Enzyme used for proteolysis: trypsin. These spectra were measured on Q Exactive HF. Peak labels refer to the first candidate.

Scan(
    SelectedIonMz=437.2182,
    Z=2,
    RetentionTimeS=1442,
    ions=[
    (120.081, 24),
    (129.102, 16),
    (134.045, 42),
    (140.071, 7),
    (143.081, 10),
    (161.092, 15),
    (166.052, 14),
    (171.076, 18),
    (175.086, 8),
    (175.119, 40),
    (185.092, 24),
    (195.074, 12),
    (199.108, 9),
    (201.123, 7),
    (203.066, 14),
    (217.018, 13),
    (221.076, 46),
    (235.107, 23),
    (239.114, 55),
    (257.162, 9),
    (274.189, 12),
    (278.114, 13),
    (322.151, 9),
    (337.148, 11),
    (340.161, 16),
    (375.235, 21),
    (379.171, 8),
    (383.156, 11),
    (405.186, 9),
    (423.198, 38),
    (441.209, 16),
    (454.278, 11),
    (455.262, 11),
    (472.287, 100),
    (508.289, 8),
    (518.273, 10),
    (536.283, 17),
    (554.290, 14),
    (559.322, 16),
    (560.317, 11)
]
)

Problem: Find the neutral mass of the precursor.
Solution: Neutral mass = 2 × (m/z − 1.00728) = 872.422 Da.

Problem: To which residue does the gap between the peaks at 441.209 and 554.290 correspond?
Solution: Gap of 113.081 observed, consistent with residue mass 113.084 for leucine or isoleucine (L/I).

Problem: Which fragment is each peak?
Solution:
134.045  y1
203.066  y2-H2O
221.076  y2
239.114  b2
322.151  b3-H2O
340.161  b3
423.198  b4-H2O
441.209  b4
536.283  b5-H2O
554.290  b5

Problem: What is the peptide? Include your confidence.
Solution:
#1 THTTIVSD (very strong)

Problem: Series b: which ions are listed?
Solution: b2, b3, b4 and b5.